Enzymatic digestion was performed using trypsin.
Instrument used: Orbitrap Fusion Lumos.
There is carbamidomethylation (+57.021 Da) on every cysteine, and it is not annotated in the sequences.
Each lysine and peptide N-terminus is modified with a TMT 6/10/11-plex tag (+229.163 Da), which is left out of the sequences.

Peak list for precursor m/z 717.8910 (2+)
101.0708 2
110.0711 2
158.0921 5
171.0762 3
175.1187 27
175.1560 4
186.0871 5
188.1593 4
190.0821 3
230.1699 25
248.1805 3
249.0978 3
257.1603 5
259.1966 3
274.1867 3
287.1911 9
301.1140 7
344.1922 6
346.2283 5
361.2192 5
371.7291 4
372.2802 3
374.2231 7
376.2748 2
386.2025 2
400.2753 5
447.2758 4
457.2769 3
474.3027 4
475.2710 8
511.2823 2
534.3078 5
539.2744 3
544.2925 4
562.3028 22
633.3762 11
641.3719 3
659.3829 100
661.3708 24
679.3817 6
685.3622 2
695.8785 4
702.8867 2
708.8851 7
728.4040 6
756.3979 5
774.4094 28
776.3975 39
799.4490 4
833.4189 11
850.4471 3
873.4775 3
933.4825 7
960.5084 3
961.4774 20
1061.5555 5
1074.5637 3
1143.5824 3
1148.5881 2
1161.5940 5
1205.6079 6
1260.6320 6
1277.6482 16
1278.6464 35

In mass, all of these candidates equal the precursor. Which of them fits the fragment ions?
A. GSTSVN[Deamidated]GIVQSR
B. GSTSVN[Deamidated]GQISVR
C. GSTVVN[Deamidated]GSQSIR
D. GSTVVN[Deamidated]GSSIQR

Result: B, GSTSVN[Deamidated]GQISVR. The counts of b and y ions that match are 14 for A, 20 for B, 7 for C and 7 for D.

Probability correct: 99%
Matched peaks:
101.0708,immonium Q
158.0921,y1-NH3
175.1187,y1
186.0871,internal GQ
230.1699,tag ion
257.1603,y2-NH3
259.1966,a1
274.1867,y2
287.1911,b1
301.1140,internal N[Deamidated]GQ
344.1922,y3-NH3
346.2283,a2
361.2192,y3
374.2231,b2
386.2025,internal GQIS
447.2758,a3
457.2769,y4-NH3
474.3027,y4
475.2710,b3
534.3078,a4
544.2925,b4-H2O
562.3028,b4
633.3762,a5
641.3719,y6-H2O
659.3829,y6
661.3708,b5
708.8851,precursor-H2O²⁺
756.3979,y7-H2O
774.4094,y7
776.3975,b6
833.4189,b7
873.4775,y8
933.4825,a8
960.5084,y9
961.4774,b8
1061.5555,y10
1074.5637,b9
1143.5824,b10-H2O
1148.5881,y11
1161.5940,b10